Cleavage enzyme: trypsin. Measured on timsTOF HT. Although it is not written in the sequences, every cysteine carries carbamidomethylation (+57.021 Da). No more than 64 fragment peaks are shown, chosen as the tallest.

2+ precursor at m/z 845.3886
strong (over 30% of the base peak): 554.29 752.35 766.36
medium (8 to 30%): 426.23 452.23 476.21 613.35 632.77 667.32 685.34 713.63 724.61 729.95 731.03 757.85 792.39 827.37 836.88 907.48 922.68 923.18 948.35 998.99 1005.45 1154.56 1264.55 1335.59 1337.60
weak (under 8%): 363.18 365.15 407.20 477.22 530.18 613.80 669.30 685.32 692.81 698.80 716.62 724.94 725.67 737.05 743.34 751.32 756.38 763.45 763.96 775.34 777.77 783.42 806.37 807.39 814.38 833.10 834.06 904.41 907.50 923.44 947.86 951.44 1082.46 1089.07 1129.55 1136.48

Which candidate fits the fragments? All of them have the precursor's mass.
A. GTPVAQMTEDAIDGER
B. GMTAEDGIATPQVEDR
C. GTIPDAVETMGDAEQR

Answer: A

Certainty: very high
Peaks accounted for:
426.23 → b_5
476.21 → y_4
554.29 → b_6
632.77 → y_11 2+
667.32 → b_7-H2O
685.34 → b_7
757.85 → y_14-NH3 2+
766.36 → y_14 2+
775.34 → y_7
836.88 → prec-NH3 2+
904.41 → y_8
1005.45 → y_9
1136.48 → y_10
1264.55 → y_11
1335.59 → y_12